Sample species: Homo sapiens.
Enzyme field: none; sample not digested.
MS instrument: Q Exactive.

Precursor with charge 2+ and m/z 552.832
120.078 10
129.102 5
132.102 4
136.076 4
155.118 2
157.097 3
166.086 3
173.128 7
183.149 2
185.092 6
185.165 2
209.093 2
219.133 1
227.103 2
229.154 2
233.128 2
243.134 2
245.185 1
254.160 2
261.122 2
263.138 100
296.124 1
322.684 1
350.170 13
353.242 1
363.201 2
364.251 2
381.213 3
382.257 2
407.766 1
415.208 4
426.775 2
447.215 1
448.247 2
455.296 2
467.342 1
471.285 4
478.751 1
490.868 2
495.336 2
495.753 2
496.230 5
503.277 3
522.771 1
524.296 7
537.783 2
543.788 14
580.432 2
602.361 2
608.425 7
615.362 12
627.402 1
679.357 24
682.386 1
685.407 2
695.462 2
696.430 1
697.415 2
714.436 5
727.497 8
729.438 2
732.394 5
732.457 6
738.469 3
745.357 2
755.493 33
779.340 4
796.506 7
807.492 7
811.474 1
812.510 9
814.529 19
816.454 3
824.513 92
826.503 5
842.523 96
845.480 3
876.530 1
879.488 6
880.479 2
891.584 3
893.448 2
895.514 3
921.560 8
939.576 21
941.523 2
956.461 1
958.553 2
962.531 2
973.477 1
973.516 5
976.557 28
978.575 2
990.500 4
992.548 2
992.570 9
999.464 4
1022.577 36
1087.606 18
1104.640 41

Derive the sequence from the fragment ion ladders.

The uncharged mass of the precursor at m/z 552.832 (2+) is 1103.649 Da.

y ions: C-terminus first, starting mass water plus a proton (19.018):
y1 166.086: +147.068 = F
y2 263.138: +97.052 = P
y3 350.170: +87.032 = S
y ion 976.557: +626.387 = a gap, not read here
The last y ion falls 128.10 short of MH+, which corresponds to K

We read the b series from the N-terminus, starting from a proton (1.007):
b ion 382.257: +381.250 = a gap, not read here
b ion 495.336: +113.079 = L/I
b ion 608.425: +113.089 = L/I
b ion 755.493: +147.068 = F
b ion 842.523: +87.030 = S
b ion 939.576: +97.053 = P
Spacing between the final b ion and MH+ minus water: 147.07 = F

Given the precursor mass, the b ion at 382.257 and the y ion at 976.557 break bonds that are 253.15 apart: tentatively P + R, order unknown

These singly charged ions give only part of the sequence: K{253.15}LLFSPF. Leu and Ile weigh the same, so both are written L.

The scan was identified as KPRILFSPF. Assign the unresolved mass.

The gap of 253.15 is PR, calculated 253.154.
Whole peptide: calculated 1103.649 Da, measured 1103.649.

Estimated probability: 99%
Peak identities: immonium F = 120.078, int. SP-CO = 157.097, y1+ = 166.086, int. SP = 185.092, int. PR = 254.160, y2+ = 263.138, y3+ = 350.170, b3-H2O+ = 364.251, b3+ = 382.257, a4+ = 467.342, b4+ = 495.336, a5+ = 580.432, b5+ = 608.425, a6+ = 727.497, b6-NH3+ = 738.469, b6+ = 755.493, a7+ = 814.529, b7-H2O+ = 824.513, b7+ = 842.523, b8-H2O+ = 921.560, b8+ = 939.576, y8-H2O+ = 958.553, y8+ = 976.557